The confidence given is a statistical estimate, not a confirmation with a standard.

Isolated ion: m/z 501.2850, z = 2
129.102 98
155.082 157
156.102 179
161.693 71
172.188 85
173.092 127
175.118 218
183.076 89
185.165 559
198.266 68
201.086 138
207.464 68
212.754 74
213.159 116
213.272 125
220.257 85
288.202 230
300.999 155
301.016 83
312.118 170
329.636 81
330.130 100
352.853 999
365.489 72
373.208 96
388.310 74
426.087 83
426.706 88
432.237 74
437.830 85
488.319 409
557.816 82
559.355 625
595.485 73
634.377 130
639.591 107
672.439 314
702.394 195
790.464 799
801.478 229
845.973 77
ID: EAELATVIR (0.65); EAELAK(lac)LR (0.25)
Another sequence also explains some of the peaks.
Precursor neutral mass: 1000.555 Da
Matched peaks for the leading candidate: 173.092 -> a2; 175.118 -> y1; 183.076 -> b2-18; 201.086 -> b2; 288.202 -> y2; 312.118 -> b3-18; 330.130 -> b3; 488.319 -> y4; 559.355 -> y5; 672.439 -> y6; 801.478 -> y7

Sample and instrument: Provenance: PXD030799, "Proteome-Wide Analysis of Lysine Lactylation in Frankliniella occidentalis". The biological source of the sample is Frankliniella sp. BIOUG14947-G11. Sample conditions: material: whole insect; extract: anti-lactyllysine immunoaffinity enrichment. The protein sample was treated with trypsin for digestion. Spectra were acquired by HCD fragmentation; the instrument was Q Exactive HF.